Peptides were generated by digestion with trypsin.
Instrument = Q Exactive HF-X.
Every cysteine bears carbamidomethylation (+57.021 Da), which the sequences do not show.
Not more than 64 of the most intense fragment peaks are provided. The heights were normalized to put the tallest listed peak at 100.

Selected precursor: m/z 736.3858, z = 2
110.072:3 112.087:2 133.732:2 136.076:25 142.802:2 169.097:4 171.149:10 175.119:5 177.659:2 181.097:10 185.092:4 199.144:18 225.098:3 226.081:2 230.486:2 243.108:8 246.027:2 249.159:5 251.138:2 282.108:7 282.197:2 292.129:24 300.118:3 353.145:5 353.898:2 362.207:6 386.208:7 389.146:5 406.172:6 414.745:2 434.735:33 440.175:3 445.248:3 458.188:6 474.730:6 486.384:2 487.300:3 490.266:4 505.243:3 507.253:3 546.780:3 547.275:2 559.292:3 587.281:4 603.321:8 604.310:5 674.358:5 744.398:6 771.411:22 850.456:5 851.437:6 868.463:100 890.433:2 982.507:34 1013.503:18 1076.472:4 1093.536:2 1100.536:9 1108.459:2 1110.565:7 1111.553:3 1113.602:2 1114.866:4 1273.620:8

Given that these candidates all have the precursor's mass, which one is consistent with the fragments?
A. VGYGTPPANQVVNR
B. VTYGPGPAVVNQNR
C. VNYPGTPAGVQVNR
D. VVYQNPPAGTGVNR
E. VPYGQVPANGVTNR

VVYQNPPAGTGVNR, labeled D. Ion matches (b and y): 2 for A, 1 for B, 1 for C, 15 for D and 1 for E.

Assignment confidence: 0.99
Interpreted peaks:
175.119 y(1)
445.248 y(4)
603.321 y(6)
674.358 y(7)
771.411 y(8)
386.208 y(8)^2+
868.463 y(9)
434.735 y(9)^2+
982.507 y(10)
1110.565 y(11)
1273.620 y(12)
199.144 b(2)
362.207 b(3)
490.266 b(4)
604.310 b(5)
850.456 y(9)-H2O
1093.536 y(11)-NH3
546.780 y(11)-H2O^2+
547.275 y(11)-NH3^2+
587.281 b(5)-NH3
851.437 b(8)-H2O
171.149 a(2)
169.097 internal PA
243.108 internal QN
292.129 internal YQ
406.172 internal YQN
505.243 internal VYQN
112.087 immonium R-NH3
136.076 immonium Y